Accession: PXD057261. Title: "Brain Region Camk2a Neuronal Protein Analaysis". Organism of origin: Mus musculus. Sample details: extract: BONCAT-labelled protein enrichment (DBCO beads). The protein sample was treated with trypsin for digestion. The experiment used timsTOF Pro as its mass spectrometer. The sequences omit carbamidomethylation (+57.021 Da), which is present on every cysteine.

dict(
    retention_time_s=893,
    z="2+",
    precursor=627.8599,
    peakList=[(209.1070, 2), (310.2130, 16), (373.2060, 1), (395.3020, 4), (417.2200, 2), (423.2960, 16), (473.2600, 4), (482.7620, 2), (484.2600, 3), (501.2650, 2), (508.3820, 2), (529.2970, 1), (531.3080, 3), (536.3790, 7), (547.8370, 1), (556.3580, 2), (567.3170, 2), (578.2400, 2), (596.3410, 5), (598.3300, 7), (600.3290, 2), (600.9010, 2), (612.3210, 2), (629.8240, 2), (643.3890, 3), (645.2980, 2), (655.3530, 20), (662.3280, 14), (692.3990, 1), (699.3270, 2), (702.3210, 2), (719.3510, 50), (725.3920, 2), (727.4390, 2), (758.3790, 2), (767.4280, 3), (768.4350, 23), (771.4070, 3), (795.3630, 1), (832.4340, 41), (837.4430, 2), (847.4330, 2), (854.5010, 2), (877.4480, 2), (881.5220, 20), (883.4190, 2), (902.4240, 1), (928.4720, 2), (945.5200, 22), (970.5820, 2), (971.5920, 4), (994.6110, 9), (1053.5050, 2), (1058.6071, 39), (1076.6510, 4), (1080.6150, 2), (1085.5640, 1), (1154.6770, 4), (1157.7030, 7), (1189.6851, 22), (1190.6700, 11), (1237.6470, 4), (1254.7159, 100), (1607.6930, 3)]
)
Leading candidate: PVIILGPM[Oxidation]KDR, 85% / PVIILGP[Oxidation]MKDR, 5%
The doubt is over which residue is modified.
PTMs: oxidation on M8 | Molecular formula: C56H99N15O15S | Theoretical neutral mass: 1253.7166 Da | Mass error: -9.0 ppm | Backbone bonds with an ion: 6 of 10 | Precursor neutral mass: 1253.705 Da | Order not fixed by the main ion series: P1-V2, P7-D10
Fragment matches under the best match: b3 at 310.2130, a4 at 395.3020, b4 at 423.2960, y8(2+) at 473.2600, a5 at 508.3820, b5 at 536.3790, y5-64 at 598.3300, y5-17 at 645.2980, y6-64 at 655.3530, y5 at 662.3280, y6-17 at 702.3210, y6 at 719.3510, y7-64 at 768.4350, y7 at 832.4340, y8-64 at 881.5220, y8 at 945.5200, y9-64 at 994.6110, y9 at 1058.6071, b10 at 1080.6150, precursor at 1254.7159